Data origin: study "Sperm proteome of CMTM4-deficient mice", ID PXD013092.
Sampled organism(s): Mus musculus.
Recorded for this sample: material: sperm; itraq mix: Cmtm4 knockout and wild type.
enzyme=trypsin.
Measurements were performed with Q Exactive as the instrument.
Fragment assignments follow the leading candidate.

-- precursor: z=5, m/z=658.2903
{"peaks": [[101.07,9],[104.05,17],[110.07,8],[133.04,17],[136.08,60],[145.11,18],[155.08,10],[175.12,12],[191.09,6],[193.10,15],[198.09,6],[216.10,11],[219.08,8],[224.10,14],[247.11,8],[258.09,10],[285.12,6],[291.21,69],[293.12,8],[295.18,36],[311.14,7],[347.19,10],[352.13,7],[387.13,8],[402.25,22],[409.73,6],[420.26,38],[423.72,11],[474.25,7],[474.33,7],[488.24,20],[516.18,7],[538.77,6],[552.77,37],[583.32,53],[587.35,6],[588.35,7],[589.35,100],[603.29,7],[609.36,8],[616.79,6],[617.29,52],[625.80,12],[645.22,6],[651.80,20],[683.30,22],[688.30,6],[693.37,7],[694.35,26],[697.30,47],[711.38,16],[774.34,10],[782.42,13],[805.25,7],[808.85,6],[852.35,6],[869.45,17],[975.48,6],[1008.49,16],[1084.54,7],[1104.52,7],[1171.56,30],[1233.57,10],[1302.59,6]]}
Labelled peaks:
589.35 → b3
291.21 → y1
136.08 → imm Y
583.32 → y3
617.29 → b8^2
697.30 → b9^2
420.26 → y2
552.77 → b7^2
295.18 → b3^2
694.35 → y4-NH3
402.25 → y2-H2O
488.24 → b6^2
145.11 → cleaved tag
869.45 → y6
104.05 → imm M
133.04 → imm C(cam)
711.38 → y4
782.42 → y5
216.10 → internal-SQ
423.72 → b5^2
1233.57 → b8
347.19 → y4-H2O^2
774.34 → b11^2
155.08 → internal-PG
258.09 → internal-PC[Carbamidomethyl]
101.07 → imm Q
387.13 → internal-PC[Carbamidomethyl]E
219.08 → internal-SM
1084.54 → y8
516.18 → internal-PC[Carbamidomethyl]EE
805.25 → internal-PC[Carbamidomethyl]EEEC[Carbamidomethyl]
474.33 → b2
1104.52 → b7
693.37 → y4-H2O
352.13 → internal-MGY
191.09 → internal-SM-CO
645.22 → internal-PC[Carbamidomethyl]EEE
198.09 → internal-SQ-H2O
975.48 → b6
688.30 → b9-H2O^2
808.85 → b12-H2O^2
Peptide: [iTRAQ4plex]-GK[iTRAQ4plex]DPC[Carbamidomethyl]EEEC[Carbamidomethyl]PGSSMGYMSQSAQYEK[iTRAQ4plex] (confidence 99%)
Molecular formula: C127[13C]9H211N34[15N]3O49S4
Precursor error: -3.1 ppm
Intensity explained: 78%
Bonds covered: 15 of 24
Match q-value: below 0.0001
Order taken from the database: G1-K2, P4-C5, P10-G11, S12-M17, S18-Q19